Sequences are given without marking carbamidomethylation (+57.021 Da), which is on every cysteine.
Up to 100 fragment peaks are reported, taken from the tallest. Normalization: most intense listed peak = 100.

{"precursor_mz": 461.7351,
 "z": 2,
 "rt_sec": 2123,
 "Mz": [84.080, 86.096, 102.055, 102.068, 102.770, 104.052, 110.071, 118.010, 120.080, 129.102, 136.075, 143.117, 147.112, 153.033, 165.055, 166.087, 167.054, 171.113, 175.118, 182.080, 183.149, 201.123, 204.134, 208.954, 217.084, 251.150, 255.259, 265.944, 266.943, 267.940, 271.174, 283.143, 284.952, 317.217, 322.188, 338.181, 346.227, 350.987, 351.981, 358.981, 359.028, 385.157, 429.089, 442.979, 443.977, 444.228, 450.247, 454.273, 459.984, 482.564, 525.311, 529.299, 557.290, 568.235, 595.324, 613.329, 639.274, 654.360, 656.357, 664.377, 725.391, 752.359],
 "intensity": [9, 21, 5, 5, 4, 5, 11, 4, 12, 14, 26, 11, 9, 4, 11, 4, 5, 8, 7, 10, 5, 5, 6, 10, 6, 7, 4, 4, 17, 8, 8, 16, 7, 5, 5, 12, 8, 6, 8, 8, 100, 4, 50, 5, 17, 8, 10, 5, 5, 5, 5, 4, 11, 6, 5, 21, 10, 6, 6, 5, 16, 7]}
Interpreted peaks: 86.096 -> imm. L/I, 136.075 -> imm. Y, 143.117 -> a2, 171.113 -> b2, 175.118 -> y1, 338.181 -> y2, 568.235 -> y4, 639.274 -> y5, 752.359 -> y6
Best hit: AVLADDYR
How sure: 0.75
Not ruled out: n/a
Precursor neutral mass: 921.456 Da

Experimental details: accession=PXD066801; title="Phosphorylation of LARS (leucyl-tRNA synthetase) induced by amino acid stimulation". The sample comes from Homo sapiens. Sample details: strain: HEK293T; material: cells; genotype: overexpression of FLAG-tagged LARS; extract: anti-FLAG affinity purification, in-gel digest of LARS band. The protease used was trypsin. Analysis was carried out on Orbitrap Eclipse.